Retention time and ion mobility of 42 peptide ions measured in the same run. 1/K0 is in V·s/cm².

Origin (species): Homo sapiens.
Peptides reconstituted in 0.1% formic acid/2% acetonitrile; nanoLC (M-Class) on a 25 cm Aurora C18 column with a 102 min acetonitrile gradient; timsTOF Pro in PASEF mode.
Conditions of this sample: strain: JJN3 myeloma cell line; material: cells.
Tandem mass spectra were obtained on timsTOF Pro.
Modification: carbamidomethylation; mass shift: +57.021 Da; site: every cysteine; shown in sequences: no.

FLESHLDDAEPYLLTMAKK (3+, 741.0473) RT 89.6 min; 1/K0 = 0.976
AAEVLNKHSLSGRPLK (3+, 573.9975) RT 38.1 min; 1/K0 = 0.845
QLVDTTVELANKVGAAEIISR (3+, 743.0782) RT 95.7 min; 1/K0 = 0.911
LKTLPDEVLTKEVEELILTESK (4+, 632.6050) RT 107.6 min; 1/K0 = 0.888
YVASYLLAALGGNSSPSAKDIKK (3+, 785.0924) RT 87.3 min; 1/K0 = 0.999
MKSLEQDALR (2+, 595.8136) RT 42.0 min; 1/K0 = 0.874
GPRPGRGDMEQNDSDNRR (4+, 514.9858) RT 11.3 min; 1/K0 = 0.798
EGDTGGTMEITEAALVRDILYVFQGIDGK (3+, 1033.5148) RT 118.9 min; 1/K0 = 1.166
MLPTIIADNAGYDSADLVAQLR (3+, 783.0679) RT 105.2 min; 1/K0 = 1.012
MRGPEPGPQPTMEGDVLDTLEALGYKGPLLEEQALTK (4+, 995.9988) RT 111.0 min; 1/K0 = 1.003
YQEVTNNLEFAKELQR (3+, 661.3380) RT 74.2 min; 1/K0 = 0.895
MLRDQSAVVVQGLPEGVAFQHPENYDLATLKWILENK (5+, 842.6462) RT 103.1 min; 1/K0 = 1.046
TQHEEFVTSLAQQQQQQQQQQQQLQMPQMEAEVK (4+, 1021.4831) RT 85.7 min; 1/K0 = 0.928
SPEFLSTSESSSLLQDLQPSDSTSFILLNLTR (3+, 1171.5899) RT 115.7 min; 1/K0 = 1.146
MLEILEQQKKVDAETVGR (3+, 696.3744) RT 68.4 min; 1/K0 = 0.896
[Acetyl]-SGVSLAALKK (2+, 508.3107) RT 61.0 min; 1/K0 = 0.843
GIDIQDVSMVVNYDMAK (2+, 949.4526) RT 100.7 min; 1/K0 = 1.116
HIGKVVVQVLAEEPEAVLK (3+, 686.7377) RT 89.2 min; 1/K0 = 0.930
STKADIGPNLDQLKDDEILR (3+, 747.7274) RT 79.3 min; 1/K0 = 0.883
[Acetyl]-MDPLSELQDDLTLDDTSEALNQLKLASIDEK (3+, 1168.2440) RT 116.7 min; 1/K0 = 1.136
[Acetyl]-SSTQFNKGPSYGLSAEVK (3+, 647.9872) RT 68.8 min; 1/K0 = 0.922
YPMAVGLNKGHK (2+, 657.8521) RT 37.5 min; 1/K0 = 0.966
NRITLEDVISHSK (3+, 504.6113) RT 59.5 min; 1/K0 = 0.785
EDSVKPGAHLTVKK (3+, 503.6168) RT 13.9 min; 1/K0 = 0.801
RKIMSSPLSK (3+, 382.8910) RT 32.8 min; 1/K0 = 0.699
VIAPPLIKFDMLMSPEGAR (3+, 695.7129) RT 103.2 min; 1/K0 = 0.863
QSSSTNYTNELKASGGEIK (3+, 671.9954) RT 52.3 min; 1/K0 = 0.871
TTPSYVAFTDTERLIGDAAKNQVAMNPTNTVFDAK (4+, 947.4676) RT 102.9 min; 1/K0 = 1.121
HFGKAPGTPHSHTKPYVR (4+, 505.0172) RT 13.3 min; 1/K0 = 0.835
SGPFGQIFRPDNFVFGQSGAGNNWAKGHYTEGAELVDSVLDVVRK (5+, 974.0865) RT 109.6 min; 1/K0 = 1.130
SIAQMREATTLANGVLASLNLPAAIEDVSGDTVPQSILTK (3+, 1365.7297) RT 116.6 min; 1/K0 = 1.314
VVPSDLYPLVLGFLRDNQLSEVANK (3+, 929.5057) RT 113.9 min; 1/K0 = 1.022
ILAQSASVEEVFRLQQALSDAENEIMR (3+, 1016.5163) RT 113.2 min; 1/K0 = 1.045
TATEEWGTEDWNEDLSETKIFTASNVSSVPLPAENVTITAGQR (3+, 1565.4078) RT 106.9 min; 1/K0 = 1.274
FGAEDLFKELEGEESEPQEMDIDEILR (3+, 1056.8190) RT 113.3 min; 1/K0 = 1.054
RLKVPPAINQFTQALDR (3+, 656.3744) RT 86.2 min; 1/K0 = 0.846
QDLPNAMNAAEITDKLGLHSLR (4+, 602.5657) RT 92.9 min; 1/K0 = 0.874
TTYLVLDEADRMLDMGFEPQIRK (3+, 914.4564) RT 104.8 min; 1/K0 = 1.070
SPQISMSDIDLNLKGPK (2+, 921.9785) RT 83.0 min; 1/K0 = 1.169
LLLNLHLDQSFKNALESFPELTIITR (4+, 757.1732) RT 114.0 min; 1/K0 = 0.993
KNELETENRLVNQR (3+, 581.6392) RT 40.6 min; 1/K0 = 0.839
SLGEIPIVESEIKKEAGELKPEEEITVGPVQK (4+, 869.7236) RT 98.5 min; 1/K0 = 1.038